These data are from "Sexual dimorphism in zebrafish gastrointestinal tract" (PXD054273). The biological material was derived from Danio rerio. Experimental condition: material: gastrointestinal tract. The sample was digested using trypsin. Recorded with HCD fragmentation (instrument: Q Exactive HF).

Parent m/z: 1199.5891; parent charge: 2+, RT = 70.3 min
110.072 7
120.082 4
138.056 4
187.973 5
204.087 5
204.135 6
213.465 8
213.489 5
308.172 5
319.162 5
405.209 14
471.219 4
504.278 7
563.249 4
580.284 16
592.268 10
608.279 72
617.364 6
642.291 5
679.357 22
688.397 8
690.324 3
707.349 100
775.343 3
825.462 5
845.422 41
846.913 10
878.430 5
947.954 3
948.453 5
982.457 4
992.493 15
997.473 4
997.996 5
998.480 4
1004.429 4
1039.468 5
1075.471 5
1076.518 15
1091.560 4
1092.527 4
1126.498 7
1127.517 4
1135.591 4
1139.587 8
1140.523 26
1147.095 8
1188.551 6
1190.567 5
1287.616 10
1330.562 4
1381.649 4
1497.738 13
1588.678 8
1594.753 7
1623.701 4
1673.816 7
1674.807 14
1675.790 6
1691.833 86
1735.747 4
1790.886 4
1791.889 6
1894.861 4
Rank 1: DAGGVAHVPPGWDQWHALVGNSK
Match confidence: firm, 99%
Modifications: none; Molecular formula: C108H156N32O31; Error: +0.9 ppm; Intensity explained: 60%; Taxon: Danio rerio; Observed mass: 2397.164 Da
Matched peaks: 110.072 is imm H | 308.172 is internal-VAH | 405.209 is y4 | 471.219 is b6 | 504.278 is y5 | 580.284 is a7 | 608.279 is b7 | 617.364 is y6 | 679.357 is a8 | 688.397 is y7 | 707.349 is b8 | 825.462 is y8 | 947.954 is b18++ | 948.453 is b18++ M+1 | 997.473 is b19++ | 1139.587 is y10 | 1190.567 is precursor-H2O++ | 1497.738 is y13 | 1594.753 is y14 | 1673.816 is y15-H2O | 1674.807 is y15-NH3 | 1691.833 is y15 | 1790.886 is y16 | 1791.889 is y16 M+1 | 1894.861 is b18